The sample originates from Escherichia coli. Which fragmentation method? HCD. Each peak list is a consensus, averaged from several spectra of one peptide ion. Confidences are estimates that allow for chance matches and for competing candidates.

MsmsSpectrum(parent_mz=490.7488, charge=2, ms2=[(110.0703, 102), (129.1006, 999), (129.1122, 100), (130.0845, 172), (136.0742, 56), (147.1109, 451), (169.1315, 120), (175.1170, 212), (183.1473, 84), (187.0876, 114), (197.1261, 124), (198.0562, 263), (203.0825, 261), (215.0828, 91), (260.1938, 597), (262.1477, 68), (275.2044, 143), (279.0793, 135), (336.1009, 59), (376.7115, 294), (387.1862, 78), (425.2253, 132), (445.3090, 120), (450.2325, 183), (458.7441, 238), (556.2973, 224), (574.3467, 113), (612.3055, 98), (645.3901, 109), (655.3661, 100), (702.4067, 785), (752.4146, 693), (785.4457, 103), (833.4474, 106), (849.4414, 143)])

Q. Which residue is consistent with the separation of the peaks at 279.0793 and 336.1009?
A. gap=57.0216; residue=glycine (G); residue mass=57.0215

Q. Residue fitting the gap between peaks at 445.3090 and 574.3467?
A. A gap of 129.0377 fits glutamate (E), residue mass 129.0426.

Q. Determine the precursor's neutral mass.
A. 979.483 Da = 2 × (m/z − 1.00728).

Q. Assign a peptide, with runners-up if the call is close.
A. MM(+15.99)GAEGLKK
Est. probability: 85%
Other possibilities: M(+15.99)MGAEGLKK - 15%
The peaks do not settle the modification site.

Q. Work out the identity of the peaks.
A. 129.1006 [y1-H2O], 702.4067 [y7], 147.1109 [y1], 458.7441 [prec-CH4SO 2+], 130.0845 [y1-NH3], 849.4414 [y8], 275.2044 [y2], 279.0793 [b2], 425.2253 [y8 2+], 445.3090 [y4], 574.3467 [y5], 645.3901 [y6], 785.4457 [y8-CH4SO], 215.0828 [b2-CH4SO], 336.1009 [b3]

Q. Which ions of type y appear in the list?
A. y1, y2, y4, y5, y6, y7 and y8.

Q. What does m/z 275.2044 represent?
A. The m/z 275.2044 peak is y2, meaning the last 2 residues (KK), charge 1+.

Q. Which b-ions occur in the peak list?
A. b2 and b3.